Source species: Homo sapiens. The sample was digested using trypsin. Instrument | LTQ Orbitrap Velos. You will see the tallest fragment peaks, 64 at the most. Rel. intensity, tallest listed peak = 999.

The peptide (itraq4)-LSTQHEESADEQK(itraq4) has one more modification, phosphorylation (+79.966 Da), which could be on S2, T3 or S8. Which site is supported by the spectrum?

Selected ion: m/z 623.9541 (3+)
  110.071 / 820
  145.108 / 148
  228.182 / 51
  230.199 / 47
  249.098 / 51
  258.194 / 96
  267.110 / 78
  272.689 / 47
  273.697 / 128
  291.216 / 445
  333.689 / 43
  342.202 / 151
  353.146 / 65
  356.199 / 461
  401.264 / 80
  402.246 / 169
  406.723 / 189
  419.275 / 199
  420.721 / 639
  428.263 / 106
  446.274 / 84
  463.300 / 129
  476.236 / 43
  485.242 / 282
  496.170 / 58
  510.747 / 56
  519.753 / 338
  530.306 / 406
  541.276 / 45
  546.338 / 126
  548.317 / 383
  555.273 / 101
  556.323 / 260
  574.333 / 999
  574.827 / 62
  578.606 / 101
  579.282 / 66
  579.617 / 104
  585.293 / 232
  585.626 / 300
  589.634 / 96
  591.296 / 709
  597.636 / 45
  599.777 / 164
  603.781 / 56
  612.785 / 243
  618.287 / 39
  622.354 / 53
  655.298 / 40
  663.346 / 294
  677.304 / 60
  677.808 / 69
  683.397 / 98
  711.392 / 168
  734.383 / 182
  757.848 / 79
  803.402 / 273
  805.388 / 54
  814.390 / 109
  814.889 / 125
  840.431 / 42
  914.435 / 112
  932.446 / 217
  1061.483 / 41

The peptide is (itraq4)-LSTQHEES(ph)ADEQK(itraq4), with the modification on S8. Localization to S8 is in line with b5^2+ at 356.199, b6^2+ at 420.721 and b4 at 574.333; localization to T3 is not. Compatible with b5^2+ at 356.199, b6^2+ at 420.721 and b4 at 574.333: S8. Not compatible: S2.

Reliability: 0.99
Fragment matches: 110.071 = H immonium, 145.108 = cleaved tag, 230.199 = a1, 249.098 = int. HE-H2O, 258.194 = b1, 267.110 = int. HE, 291.216 = y1, 356.199 = b5^2+, 401.264 = y2-H2O, 402.246 = y2-NH3, 419.275 = y2, 420.721 = b6^2+, 428.263 = b3-H2O, 446.274 = b3, 476.236 = b7-H2O^2+, 485.242 = b7^2+, 519.753 = b8-H3PO4^2+, 530.306 = y3-H2O, 546.338 = a4, 548.317 = y3, 555.273 = b9-H3PO4^2+, 556.323 = b4-H2O, 574.333 = b4, 591.296 = parent-H3PO4^3+, 599.777 = y9-H3PO4^2+, 612.785 = b10-H3PO4^2+, 663.346 = y4, 677.304 = b11-H3PO4^2+, 677.808 = b11-H3PO4^2+ M+1, 683.397 = a5, 711.392 = b5, 734.383 = y5, 757.848 = y12-H3PO4^2+, 803.402 = y6-H3PO4, 840.431 = b6, 932.446 = y7-H3PO4, 1061.483 = y8-H3PO4